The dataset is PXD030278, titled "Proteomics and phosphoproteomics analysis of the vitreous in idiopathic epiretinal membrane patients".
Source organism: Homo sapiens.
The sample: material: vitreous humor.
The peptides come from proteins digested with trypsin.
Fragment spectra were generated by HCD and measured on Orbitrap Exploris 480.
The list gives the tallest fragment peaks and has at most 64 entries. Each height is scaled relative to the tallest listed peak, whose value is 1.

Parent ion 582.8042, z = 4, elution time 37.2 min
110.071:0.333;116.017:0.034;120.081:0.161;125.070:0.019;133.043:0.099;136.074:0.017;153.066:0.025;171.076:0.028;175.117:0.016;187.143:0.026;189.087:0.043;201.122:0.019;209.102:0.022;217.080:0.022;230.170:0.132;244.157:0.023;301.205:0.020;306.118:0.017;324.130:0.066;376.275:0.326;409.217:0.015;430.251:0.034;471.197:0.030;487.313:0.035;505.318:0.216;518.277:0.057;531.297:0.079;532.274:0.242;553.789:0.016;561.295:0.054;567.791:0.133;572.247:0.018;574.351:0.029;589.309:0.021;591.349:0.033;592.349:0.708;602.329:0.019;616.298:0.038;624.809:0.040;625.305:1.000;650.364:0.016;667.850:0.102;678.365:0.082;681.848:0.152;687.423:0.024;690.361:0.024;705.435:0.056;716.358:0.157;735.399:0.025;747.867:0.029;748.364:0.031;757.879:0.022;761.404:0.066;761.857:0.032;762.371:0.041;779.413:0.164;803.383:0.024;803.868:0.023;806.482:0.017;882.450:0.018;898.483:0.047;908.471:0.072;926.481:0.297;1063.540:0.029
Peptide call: (tmt)-AETFTFHADIC(cam)TLSEK(tmt)
Probability correct: 0.99
Mods: a TMT 6/10/11-plex tag on the N-terminus, carbamidomethylation on C11 and a TMT 6/10/11-plex tag on K16 | Theoretical neutral mass: 2327.1873 Da | Mass error: +0.2 ppm | Explained intensity: 83% | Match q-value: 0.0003 | Protein: Albumin (ALB, P02768) | Location: 528-543 | Termini: one end was not made by the enzyme
Explained peaks:
m/z 625.31: b_9 2+
m/z 592.35: y_3
m/z 110.07: H immonium
m/z 376.28: y_1
m/z 926.48: b_6
m/z 532.27: b_7 2+
m/z 505.32: y_2
m/z 779.41: b_5
m/z 120.08: F immonium
m/z 681.85: b_10 2+
m/z 567.79: b_8 2+
m/z 230.17: whole tag
m/z 133.04: C(cam) immonium
m/z 678.37: b_4
m/z 531.30: b_3
m/z 908.47: b_6-H2O
m/z 324.13: int(HAD)
m/z 761.40: b_5-H2O
m/z 705.44: y_4
m/z 898.48: a_6
m/z 189.09: int(SE-CO)
m/z 616.30: b_9-H2O 2+
m/z 430.25: b_2
m/z 761.86: b_11 2+
m/z 471.20: int(FHAD)
m/z 1063.54: b_7
m/z 803.38: b_12-H2O 2+
m/z 687.42: y_4-H2O
m/z 244.16: y_2-H2O 2+
m/z 209.10: int(HA)
m/z 217.08: int(SE)
m/z 301.21: b_1
m/z 201.12: int(LS)
m/z 806.48: y_5